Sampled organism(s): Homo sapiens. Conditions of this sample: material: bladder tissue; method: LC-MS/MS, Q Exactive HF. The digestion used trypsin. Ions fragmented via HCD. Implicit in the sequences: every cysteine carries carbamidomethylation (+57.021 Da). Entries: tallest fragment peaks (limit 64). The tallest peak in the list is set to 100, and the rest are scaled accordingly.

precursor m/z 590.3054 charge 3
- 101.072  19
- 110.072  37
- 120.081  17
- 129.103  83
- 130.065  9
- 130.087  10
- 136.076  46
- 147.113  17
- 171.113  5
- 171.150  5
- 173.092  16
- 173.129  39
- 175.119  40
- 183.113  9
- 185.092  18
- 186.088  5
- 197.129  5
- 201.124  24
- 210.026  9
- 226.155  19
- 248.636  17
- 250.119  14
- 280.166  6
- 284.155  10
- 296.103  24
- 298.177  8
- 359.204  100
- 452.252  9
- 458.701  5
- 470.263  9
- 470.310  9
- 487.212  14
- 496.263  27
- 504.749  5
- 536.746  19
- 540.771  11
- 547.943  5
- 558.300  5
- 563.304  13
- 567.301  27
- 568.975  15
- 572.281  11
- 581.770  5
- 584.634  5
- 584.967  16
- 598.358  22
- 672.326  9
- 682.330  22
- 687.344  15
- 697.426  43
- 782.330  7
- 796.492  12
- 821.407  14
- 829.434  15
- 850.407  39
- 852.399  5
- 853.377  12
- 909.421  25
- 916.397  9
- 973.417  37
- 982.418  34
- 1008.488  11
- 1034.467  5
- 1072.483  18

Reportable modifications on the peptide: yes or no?
Yes, this peptide carries oxidation on M11.

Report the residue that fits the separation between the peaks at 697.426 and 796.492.
Peak-to-peak difference 99.066; matches valine (V), residue mass 99.068.

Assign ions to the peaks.
- y1, 175.119
- y3, 359.204
- y4, 496.263
- y4^2, 248.636
- y5, 567.301
- y5^2, 284.155
- y6, 682.330
- y8, 916.397
- y8^2, 458.701
- y9, 973.417
- y9^2, 487.212
- y10, 1072.483
- y10^2, 536.746
- y13^2, 672.326
- b2, 226.155
- b6, 598.358
- b7, 697.426
- b8, 796.492
- y8-64, 852.399
- y9-64, 909.421
- y10-64, 1008.488
- y10-64^2, 504.749
- prec-64^3, 568.975
- prec-17^3, 584.634
- int. AV, 171.113
- int. TA, 173.092
- int. SI-28, 173.129
- int. SI-18, 183.113
- int. PS, 185.092
- int. SI, 201.124
- int. PSI-18, 280.166
- int. PSI, 298.177
- int. PSITA, 470.263
- H immonium, 110.072

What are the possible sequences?
1) KPSITAVVGSM(ox)DAHPSR (prob. 0.99)